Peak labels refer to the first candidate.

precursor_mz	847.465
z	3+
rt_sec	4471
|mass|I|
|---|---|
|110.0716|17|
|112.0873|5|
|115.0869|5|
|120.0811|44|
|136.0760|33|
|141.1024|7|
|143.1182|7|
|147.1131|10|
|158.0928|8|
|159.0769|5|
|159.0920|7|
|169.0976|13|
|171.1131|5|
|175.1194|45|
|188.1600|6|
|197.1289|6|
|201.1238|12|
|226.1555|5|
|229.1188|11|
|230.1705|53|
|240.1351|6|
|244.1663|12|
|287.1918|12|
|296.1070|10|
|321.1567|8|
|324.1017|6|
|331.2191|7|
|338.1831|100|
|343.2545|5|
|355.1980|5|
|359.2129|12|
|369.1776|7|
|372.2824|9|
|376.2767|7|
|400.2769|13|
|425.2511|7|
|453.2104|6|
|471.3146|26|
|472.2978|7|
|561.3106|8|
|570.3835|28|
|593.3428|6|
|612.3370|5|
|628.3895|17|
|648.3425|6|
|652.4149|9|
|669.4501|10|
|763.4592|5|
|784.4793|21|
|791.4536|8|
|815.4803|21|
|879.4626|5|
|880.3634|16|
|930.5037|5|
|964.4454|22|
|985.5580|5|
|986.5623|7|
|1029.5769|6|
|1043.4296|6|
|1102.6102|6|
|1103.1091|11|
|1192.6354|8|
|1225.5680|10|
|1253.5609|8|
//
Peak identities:
175.1194  y1
338.1831  y2
453.2104  y3
287.1918  b1
400.2769  b2
471.3146  b3
570.3835  b4
669.4501  b5
784.4793  b6
985.5580  b8
158.0928  y1-NH3
321.1567  y2-NH3
372.2824  a2
143.1182  AV-CO internal
171.1131  AV internal
201.1238  EV-CO internal
229.1188  EV internal
112.0873  immonium R-NH3
120.0811  immonium F
136.0760  immonium Y
230.1705  tag ion
Likeliest peptide: [TMT6plex]-GLAVVDNSFQEVK[TMT6plex]LEDYR (near certain, 99%)
Mods: a TMT 6/10/11-plex tag on the N-terminus and a TMT 6/10/11-plex tag on K13; Chemical formula: C108[13C]8H184N26[15N]2O35; Monoisotopic mass: 2539.3688 Da; Bond coverage: 10 of 17; Protein: Thioredoxin-dependent peroxide reductase, mitochondrial (Prx3, Q9VEJ0); Residues: 51-68; Precursor neutral mass: 2539.373 Da

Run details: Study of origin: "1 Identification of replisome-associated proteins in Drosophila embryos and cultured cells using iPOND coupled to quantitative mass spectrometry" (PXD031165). Species of origin: Drosophila melanogaster. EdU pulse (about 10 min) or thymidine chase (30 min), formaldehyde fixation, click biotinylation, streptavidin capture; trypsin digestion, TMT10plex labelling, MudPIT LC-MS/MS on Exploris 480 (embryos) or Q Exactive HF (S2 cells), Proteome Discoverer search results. Experimental condition: extract: iPOND streptavidin pull-down of EdU-labelled nascent chromatin; multiplexed conditions: EdU pulse and thymidine chase replicates. Cleavage enzyme: trypsin. The technique used to fragment the peptides was HCD.